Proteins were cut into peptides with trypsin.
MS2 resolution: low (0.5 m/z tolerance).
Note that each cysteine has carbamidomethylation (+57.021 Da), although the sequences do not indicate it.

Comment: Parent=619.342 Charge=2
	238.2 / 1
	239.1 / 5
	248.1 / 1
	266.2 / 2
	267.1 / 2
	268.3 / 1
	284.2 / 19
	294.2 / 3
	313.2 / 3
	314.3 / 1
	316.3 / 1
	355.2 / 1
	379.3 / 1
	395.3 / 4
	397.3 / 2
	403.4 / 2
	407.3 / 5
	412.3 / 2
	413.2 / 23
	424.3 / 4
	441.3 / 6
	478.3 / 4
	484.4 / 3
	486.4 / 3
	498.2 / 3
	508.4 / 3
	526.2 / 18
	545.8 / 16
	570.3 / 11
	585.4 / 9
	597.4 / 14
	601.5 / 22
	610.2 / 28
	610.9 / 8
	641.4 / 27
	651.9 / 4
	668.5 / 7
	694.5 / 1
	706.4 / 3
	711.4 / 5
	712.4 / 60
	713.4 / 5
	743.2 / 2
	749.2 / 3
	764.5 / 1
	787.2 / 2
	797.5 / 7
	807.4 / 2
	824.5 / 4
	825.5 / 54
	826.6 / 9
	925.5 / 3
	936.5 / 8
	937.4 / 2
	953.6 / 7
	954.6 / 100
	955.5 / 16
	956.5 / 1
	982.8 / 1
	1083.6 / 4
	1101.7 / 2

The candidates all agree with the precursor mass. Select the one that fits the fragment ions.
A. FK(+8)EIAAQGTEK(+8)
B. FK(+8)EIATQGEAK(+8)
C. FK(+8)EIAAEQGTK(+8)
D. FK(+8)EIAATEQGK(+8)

C: FK(+8)EIAAEQGTK(+8).

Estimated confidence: very high, 99%
Identified fragments: y2-NH3 239.1, b2-H2O 266.2, b2-NH3 267.1, b2 284.2, y3 313.2, b3-H2O 395.3, b3 413.2, y4-NH3 424.3, y4 441.3, b4-H2O 508.4, b4 526.2, y10++ 545.8, y5 570.3, b5 597.4, p-H2O++ 610.2, y6 641.4, b6 668.5, y7 712.4, y7 iso1 713.4, b7 797.5, y8 825.5, y8 iso1 826.6, b8 925.5, y9-H2O 936.5, y9 954.6, y9 iso1 955.5, b10 1083.6